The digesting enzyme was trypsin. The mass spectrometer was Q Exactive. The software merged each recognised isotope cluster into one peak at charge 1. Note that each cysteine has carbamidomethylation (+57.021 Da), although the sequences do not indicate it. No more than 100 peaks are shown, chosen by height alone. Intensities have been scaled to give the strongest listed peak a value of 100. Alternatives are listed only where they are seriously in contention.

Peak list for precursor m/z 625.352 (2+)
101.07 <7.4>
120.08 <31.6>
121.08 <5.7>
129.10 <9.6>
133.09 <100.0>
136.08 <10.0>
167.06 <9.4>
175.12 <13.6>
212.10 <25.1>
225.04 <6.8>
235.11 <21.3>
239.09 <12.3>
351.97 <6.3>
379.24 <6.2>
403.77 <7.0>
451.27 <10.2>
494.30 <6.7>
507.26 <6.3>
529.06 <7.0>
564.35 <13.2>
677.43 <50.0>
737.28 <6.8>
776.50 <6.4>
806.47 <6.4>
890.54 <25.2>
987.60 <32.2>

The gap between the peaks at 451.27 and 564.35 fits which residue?
A residue mass of 113.08, that of leucine or isoleucine (L/I), matches the observed gap of 113.08.

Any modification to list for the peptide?
No, none.

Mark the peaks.
immonium F	120.08
immonium F iso1	121.08
immonium Y	136.08
y1	175.12
int(PN)	212.10
a2	235.11
y3	451.27
y8++	494.30
y4	564.35
y5	677.43
y6	776.50
y7	890.54
y8	987.60

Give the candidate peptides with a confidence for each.
DFPNVLIYLR
Probability correct: 99%
Close rivals: nothing close

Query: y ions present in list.
y1, y3, y4, y5, y6, y7 and y8.